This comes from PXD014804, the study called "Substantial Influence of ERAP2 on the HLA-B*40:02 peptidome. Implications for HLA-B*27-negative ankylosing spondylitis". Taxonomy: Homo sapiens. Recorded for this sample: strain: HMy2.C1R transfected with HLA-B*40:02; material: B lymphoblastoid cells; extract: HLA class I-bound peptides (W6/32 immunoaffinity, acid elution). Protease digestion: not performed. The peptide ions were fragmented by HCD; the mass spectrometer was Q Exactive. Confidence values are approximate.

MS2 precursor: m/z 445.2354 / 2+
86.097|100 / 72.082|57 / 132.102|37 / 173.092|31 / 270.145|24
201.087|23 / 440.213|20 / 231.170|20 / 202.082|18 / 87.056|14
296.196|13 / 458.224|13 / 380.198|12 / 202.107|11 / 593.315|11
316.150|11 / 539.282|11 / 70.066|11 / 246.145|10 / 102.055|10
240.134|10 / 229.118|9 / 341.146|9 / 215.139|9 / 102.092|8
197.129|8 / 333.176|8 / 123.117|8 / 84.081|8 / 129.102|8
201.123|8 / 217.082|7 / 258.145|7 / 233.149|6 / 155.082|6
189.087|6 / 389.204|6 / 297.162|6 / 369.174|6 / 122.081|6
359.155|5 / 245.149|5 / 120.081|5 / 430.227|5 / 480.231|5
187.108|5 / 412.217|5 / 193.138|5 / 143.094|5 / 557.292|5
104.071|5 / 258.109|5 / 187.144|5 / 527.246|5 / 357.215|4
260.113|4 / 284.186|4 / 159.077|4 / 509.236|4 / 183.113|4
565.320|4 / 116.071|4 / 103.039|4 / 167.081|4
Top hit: AEGTVVSNL
Est. probability: 0.99
Monoisotopic mass: 888.4553 Da | Bonds covered: 7 of 8 | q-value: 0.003 | Protein match: Intraflagellar transport protein 25 homolog (IFT25, Q9Y547) | Species: Homo sapiens
Peak labels:
72.082 → V immonium
86.097 → L/I immonium
87.056 → N immonium
102.055 → E immonium
132.102 → y1
159.077 → internal GT
173.092 → a2
183.113 → internal TV-H2O
187.108 → internal VS
201.087 → b2
201.123 → internal TV
202.082 → internal SN
229.118 → y2-NH3
240.134 → internal GTV-H2O
246.145 → y2
258.109 → b3
258.145 → internal GTV
316.150 → y3-NH3
333.176 → y3
341.146 → b4-H2O
357.215 → internal GTVV
359.155 → b4
430.227 → a5
440.213 → b5-H2O
458.224 → b5
539.282 → b6-H2O
557.292 → b6